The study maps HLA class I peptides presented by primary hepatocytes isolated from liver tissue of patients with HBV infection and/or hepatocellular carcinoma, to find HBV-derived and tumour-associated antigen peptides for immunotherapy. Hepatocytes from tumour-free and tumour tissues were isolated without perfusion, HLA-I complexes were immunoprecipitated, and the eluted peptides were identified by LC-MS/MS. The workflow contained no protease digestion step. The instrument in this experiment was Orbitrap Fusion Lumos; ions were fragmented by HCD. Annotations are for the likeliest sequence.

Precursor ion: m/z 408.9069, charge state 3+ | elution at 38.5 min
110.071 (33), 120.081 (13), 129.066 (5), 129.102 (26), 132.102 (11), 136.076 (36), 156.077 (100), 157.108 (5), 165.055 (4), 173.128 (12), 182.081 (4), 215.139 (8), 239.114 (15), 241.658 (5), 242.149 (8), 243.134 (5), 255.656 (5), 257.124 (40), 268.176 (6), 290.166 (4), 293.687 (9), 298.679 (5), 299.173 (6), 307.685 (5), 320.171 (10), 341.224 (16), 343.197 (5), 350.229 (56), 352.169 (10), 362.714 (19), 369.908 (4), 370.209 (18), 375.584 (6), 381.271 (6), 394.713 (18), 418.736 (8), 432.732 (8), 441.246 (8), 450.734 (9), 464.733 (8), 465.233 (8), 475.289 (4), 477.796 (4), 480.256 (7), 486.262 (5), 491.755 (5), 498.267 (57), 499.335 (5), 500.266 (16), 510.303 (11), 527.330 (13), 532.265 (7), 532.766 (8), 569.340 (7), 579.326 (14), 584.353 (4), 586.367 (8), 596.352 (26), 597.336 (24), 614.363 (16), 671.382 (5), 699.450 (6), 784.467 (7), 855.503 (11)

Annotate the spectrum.
156.077 y1; 257.124 y2; 129.066 y2++; 370.209 y3; 441.246 y4; 498.267 y5; 527.330 b4; 614.363 b5; 307.685 b5++; 784.467 b7; 855.503 b8; 239.114 y2-H2O; 480.256 y5-H2O; 268.176 b2-NH3; 510.303 b4-NH3; 255.656 b4-NH3++; 596.352 b5-H2O; 597.336 b5-NH3; 298.679 b5-H2O++; 299.173 b5-NH3++; 499.335 a4; 586.367 a5; 215.139 int LT; 242.149 int LGA; 243.134 int LE; 343.197 int GALT; 110.071 imm(H)

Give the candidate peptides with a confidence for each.
KRLESLGALTH
P(correct): 99%

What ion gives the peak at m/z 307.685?
The identity of the m/z 307.685 peak is b5++: the first 5 residues (KRLES), charge 2+.